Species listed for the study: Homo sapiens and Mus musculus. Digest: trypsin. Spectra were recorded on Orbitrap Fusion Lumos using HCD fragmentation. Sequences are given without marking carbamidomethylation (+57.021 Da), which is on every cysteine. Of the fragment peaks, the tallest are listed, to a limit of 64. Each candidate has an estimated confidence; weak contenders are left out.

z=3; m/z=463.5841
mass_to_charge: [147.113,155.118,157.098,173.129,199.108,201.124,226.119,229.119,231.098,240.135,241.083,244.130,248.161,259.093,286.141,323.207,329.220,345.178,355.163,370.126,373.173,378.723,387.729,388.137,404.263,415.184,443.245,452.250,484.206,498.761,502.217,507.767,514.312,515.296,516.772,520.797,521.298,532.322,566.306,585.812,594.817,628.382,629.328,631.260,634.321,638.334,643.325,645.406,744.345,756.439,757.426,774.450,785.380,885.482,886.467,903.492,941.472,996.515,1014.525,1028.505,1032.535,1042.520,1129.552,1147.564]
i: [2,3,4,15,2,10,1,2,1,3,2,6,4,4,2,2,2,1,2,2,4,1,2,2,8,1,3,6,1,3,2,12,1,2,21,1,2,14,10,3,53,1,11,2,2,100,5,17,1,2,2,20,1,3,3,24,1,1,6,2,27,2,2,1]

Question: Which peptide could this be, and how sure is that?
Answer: {"LSGVEEELQRTK": "99%"}

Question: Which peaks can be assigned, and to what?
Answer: 147.113 -> y1, 248.161 -> y2, 404.263 -> y3, 532.322 -> y4, 645.406 -> y5, 323.207 -> y5^2, 774.450 -> y6, 387.729 -> y6^2, 903.492 -> y7, 452.250 -> y7^2, 1032.535 -> y8, 516.772 -> y8^2, 566.306 -> y9^2, 594.817 -> y10^2, 638.334 -> y11^2, 201.124 -> b2, 744.345 -> b7, 514.312 -> y4-H2O, 515.296 -> y4-NH3, 628.382 -> y5-NH3, 756.439 -> y6-H2O, 757.426 -> y6-NH3, 378.723 -> y6-H2O^2, 885.482 -> y7-H2O, 886.467 -> y7-NH3, 443.245 -> y7-H2O^2, 1014.525 -> y8-H2O, 507.767 -> y8-H2O^2, 585.812 -> y10-H2O^2, 629.328 -> y11-H2O^2, 240.135 -> b3-H2O, 173.129 -> a2, 157.098 -> int(GV), 226.119 -> int(SGV-H2O), 229.119 -> int(VE), 231.098 -> int(EE-CO), 241.083 -> int(EE-H2O), 244.130 -> int(SGV), 259.093 -> int(EE), 286.141 -> int(GVE), 370.126 -> int(EEE-H2O), 373.173 -> int(SGVE), 388.137 -> int(EEE), 415.184 -> int(GVEE)

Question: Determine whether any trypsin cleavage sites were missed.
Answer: Missed cleavages: 1; C-terminal to R10.

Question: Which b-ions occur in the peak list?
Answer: b2 and b7.

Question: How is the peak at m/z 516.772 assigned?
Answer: The annotation at m/z 516.772 is y8^2, which stands for the last 8 residues (EEELQRTK), charge 2+.